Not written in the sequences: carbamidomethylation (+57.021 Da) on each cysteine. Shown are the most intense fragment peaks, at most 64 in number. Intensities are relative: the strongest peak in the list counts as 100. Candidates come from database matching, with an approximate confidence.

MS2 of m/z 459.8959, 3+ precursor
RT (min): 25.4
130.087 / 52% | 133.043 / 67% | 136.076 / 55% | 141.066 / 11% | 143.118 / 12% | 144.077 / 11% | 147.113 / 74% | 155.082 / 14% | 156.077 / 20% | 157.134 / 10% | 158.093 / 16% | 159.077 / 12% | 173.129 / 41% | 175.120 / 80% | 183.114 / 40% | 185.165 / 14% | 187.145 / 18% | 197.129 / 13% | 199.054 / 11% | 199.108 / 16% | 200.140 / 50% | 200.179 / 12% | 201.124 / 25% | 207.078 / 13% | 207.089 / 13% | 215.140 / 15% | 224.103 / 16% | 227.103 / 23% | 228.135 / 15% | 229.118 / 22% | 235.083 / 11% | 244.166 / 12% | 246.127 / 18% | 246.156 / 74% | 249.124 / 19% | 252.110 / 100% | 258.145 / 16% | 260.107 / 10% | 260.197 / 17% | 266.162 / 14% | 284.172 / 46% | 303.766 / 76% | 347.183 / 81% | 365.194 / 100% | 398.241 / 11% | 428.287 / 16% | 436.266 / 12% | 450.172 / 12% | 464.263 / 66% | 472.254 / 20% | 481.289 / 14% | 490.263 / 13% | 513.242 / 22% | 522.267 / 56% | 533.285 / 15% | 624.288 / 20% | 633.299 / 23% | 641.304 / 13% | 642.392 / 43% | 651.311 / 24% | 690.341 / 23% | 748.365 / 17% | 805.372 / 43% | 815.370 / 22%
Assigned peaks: y(1) +K = 147.113; y(2) +H = 284.172; y(4) +ND = 513.242; y(5) +Q = 641.304; b(2) +HN = 252.110; b(3) +I = 365.194; b(4) +V = 464.263; b(5) +C = 624.288; y(1)-17 = 130.087; y(2)-18 = 266.162; b(2)-17 = 235.083; b(3)-18 = 347.183; a(4) = 436.266; immonium C(cam) = 133.043
Proposed sequence: HNIVCLQNDHK
Conf.: 99%
Calculated mass: 1376.6619 Da | Matched intensity: 36% | Cleavages seen: 8 of 10 | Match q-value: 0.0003 | From protein: 26S proteasome non-ATPase regulatory subunit 9 (PSMD9, F7CPI8) | Observed mass: 1376.666 Da

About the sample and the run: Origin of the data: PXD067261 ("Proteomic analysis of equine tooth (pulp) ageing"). The material is from Equus caballus. Label-free proteomics of horse cheek tooth dental pulp to characterise protein changes with ageing and dental disease. Teeth came from mature adult, old healthy and diseased (apical infection) horses, with old healthy teeth as age-matched controls for disease. The sample: material: dental pulp of cheek tooth; extract: guanidine hydrochloride extract. The peptides come from proteins digested with trypsin. Measurements were performed with Q Exactive HF as the instrument.